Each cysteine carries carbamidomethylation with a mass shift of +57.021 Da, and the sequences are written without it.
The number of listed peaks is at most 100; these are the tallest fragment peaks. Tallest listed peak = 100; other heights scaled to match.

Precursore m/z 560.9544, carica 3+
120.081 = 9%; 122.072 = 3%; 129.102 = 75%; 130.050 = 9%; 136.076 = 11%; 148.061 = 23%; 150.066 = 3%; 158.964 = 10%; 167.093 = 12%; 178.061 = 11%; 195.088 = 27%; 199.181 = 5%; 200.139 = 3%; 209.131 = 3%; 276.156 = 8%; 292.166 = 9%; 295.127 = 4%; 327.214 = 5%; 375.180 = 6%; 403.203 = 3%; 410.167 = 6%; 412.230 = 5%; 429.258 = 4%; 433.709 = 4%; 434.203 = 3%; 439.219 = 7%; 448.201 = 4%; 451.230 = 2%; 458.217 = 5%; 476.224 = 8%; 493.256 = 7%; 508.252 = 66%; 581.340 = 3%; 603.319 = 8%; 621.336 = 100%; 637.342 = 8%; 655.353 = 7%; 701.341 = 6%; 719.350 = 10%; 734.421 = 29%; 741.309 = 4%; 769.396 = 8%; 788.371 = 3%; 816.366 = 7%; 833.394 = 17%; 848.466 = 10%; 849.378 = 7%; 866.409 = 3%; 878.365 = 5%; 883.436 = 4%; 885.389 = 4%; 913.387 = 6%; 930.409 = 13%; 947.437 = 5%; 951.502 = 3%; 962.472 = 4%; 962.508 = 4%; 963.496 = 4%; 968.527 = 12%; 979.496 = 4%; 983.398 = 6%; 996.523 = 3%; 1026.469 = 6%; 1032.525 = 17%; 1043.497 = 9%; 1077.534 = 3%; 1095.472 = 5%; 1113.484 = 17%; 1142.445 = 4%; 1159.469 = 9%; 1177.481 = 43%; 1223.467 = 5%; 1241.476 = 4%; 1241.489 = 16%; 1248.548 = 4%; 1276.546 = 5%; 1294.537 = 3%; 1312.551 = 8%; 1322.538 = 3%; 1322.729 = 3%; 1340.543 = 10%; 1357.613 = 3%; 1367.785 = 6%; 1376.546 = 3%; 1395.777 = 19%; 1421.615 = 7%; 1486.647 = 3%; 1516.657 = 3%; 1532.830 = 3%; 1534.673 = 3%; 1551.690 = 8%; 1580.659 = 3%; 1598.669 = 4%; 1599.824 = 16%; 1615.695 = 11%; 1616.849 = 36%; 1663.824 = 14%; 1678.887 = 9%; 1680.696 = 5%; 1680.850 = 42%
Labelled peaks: 148.061 [y1], 295.127 [y2], 451.230 [y3], 508.252 [y4], 621.336 [y5], 734.421 [y6], 848.466 [y7], 962.508 [y8], 1077.534 [y9], 603.319 [y10^2+], 375.180 [b3], 476.224 [b4], 719.350 [b6], 833.394 [b7], 947.437 [b8], 130.050 [y1-H2O], 434.203 [y3-NH3], 412.230 [b4-CH4SO], 458.217 [b4-H2O], 655.353 [b6-CH4SO], 701.341 [b6-H2O], 769.396 [b7-CH4SO], 816.366 [b7-NH3], 883.436 [b8-CH4SO], 930.409 [b8-NH3], 996.523 [b9-CH4SO], 1043.497 [b9-NH3], 1322.729 [b12-CH4SO], 1680.850 [parent], 327.214 [LGR internal], 120.081 [imm F]
Peptide matches:
1) RAM[Oxidation]TKDNNLLGRFE 99%
Modified residues: oxidation on M3; Molecular formula: C70H117N23O23S; Error: +0.0 ppm; Observed mass: 1679.841 Da; Stretches of unproven order: R1-M3

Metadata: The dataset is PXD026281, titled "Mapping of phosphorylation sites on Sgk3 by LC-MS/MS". Taxon: Homo sapiens. Conditions of this sample: strain: HEK 293T cells (expression host); material: purified recombinant Sgk3 protein; extract: GluC digest. Digest: Glu-C. Spectra from Q Exactive. These are deconvoluted peaks, so an ion of higher charge, the precursor included, can appear at its 1+ m/z.